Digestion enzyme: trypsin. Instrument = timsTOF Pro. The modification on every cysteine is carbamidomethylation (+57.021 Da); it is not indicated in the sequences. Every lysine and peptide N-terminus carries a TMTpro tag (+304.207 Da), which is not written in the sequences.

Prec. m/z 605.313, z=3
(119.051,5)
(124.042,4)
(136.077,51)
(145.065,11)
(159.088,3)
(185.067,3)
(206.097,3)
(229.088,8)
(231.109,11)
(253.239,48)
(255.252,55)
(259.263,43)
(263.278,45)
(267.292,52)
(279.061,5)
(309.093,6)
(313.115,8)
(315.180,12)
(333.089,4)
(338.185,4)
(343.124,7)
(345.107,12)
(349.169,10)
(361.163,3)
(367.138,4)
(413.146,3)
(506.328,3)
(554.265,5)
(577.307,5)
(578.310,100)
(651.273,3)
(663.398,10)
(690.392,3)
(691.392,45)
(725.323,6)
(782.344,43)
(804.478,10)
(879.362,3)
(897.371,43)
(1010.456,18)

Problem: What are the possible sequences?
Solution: {"TGDIIIDGGNSEYR": "confident, 99%"}

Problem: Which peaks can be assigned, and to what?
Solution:
136.077 → Imm-Y
338.185 → y2
554.265 → y4
578.310 → b3
651.273 → y5-NH3
663.398 → a4
691.392 → b4
725.323 → y6
782.344 → y7
804.478 → b5
879.362 → y8-H2O
897.371 → y8
1010.456 → y9

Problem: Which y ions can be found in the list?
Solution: y2, y4, y6, y7, y8 and y9.

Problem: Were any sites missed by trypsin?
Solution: There are none.